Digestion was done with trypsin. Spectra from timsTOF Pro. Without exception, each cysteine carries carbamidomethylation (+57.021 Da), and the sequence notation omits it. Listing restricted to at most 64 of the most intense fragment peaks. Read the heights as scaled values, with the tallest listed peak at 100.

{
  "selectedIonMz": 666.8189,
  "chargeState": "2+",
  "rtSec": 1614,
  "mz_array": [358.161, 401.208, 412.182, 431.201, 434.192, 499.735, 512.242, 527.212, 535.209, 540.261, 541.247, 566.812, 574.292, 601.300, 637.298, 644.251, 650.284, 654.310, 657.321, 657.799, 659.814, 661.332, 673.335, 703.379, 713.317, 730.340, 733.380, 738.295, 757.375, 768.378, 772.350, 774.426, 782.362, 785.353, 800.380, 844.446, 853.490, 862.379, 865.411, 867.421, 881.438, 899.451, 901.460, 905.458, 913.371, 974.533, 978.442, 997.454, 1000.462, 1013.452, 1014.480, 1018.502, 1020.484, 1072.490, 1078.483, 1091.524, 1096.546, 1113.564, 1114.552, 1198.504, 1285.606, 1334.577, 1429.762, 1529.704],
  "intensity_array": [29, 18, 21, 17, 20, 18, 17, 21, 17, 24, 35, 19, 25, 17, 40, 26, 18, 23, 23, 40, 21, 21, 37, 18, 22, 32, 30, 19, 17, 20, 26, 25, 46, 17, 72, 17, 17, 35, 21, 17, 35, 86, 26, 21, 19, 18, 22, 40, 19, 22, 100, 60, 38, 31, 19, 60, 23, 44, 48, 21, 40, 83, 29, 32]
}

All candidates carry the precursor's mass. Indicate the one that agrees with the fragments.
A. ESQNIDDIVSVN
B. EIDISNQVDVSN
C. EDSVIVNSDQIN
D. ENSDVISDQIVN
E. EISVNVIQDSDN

Choice B (EIDISNQVDVSN). Count the b and y ions that match: 1 for A, 7 for B, 1 for C, 0 for D and 0 for E.

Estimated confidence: very strong, 99%
Fragment matches: y4 (434.192), y8 (862.379), b3 (358.161), b7 (800.380), b8 (899.451), b9 (1014.480), b10 (1113.564), y10-H2O (1072.490), b5-H2O (540.261), b6-H2O (654.310), b7-H2O (782.362), b8-H2O (881.438), b9-NH3 (997.454), VDVS internal (401.208)